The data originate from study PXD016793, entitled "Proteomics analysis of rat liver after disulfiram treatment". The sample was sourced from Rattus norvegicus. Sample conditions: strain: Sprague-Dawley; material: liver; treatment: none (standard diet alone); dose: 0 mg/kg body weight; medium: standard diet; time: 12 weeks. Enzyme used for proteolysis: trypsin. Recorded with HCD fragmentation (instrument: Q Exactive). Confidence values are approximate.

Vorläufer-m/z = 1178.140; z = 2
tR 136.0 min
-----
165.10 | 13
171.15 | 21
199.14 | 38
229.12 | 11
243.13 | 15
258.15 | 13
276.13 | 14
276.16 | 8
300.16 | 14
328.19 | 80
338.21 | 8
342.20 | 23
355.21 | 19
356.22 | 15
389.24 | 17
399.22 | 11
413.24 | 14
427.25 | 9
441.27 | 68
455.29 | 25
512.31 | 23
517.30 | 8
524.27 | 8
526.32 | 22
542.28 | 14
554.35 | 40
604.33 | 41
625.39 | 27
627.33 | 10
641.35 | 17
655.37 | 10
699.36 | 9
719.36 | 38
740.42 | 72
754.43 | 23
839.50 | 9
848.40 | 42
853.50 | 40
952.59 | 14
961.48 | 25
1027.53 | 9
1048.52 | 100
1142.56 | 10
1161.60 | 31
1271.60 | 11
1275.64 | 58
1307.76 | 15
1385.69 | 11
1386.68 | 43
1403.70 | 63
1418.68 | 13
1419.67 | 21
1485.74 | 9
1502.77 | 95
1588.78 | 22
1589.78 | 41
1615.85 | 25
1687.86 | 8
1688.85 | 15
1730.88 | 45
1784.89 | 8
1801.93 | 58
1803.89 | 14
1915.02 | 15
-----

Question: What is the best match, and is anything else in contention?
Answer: {"VVELLADIVQNISLEDSQIEK": "99%"}

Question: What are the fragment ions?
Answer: 276.16 y2 +EK | 389.24 y3 +I | 517.30 y4 +Q | 604.33 y5 +S | 719.36 y6 +D | 848.40 y7 +E | 961.48 y8 +L | 1048.52 y9 +S | 1161.60 y10 +I | 1275.64 y11 +N | 1403.70 y12 +Q | 1502.77 y13 +V | 1615.85 y14 +I | 1730.88 y15 +D | 1801.93 y16 +A | 1915.02 y17 +L | 199.14 b2 +VV | 328.19 b3 +E | 441.27 b4 +L | 554.35 b5 +L | 625.39 b6 +A | 740.42 b7 +D | 853.50 b8 +I | 1307.76 b12 | 258.15 y2-H2O | 1385.69 y12-H2O | 1386.68 y12-NH3 | 1485.74 y13-NH3 | 1784.89 y16-NH3 | 171.15 a2 | 229.12 internal-VE | 243.13 internal-EL | 300.16 internal-LAD | 338.21 internal-ELL-H2O | 342.20 internal-VEL | 356.22 internal-ELL | 399.22 internal-ADIV | 413.24 internal-LLAD | 455.29 internal-VELL
Apparently also in the isolation window: FQSSAVM(ox)ALQEASEAYLVGLFEDTNLC(cam)AIHAK, 3+, precursor 1177.24. Ions: 276.13 b2 | 355.21 y3 | 699.36 y6 | 1027.53 y9 | 1142.56 y10 | 1271.60 y11 | 1418.68 y12 | 1588.78 y14 | 1687.86 y15